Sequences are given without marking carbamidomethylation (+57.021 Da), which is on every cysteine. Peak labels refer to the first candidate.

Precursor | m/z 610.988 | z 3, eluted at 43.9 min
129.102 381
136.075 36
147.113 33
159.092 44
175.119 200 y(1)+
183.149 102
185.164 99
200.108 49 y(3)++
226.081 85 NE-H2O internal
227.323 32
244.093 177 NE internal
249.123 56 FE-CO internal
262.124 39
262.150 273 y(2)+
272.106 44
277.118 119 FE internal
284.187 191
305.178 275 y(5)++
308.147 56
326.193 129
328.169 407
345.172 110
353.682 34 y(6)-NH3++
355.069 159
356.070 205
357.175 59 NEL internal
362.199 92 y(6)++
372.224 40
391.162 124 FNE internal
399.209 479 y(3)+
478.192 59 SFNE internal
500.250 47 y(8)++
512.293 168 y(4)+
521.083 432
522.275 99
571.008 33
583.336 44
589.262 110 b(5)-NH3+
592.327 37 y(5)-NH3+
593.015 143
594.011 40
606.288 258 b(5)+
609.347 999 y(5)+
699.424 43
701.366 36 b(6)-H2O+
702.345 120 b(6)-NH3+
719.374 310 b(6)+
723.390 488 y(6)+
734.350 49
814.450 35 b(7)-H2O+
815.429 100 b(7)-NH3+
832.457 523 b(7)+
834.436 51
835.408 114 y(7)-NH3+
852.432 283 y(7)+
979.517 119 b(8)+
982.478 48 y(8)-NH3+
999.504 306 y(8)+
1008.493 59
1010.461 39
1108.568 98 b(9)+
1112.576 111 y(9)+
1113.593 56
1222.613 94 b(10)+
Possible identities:
* KSFNELLFENPLHSR	99%
PTMs: none
Chemical formula: C83H127N23O24
Matched intensity: 67%
Cleavages seen: 10 of 14
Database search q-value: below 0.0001
Source protein: Conserved domain protein (MXAN_0751, Q1DEA6)
Protein positions: 122-136
Neutral mass: 1829.942 Da

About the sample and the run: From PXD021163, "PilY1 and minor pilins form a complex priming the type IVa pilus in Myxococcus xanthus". The sample derives from Myxococcus xanthus DK 1622. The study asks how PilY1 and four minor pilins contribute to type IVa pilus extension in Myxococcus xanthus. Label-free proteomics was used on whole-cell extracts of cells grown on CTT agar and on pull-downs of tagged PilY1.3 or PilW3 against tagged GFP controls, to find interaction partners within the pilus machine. Conditions of this sample: strain: DK1622 derivative. The proteins had been digested by trypsin. MS/MS acquired on Q Exactive.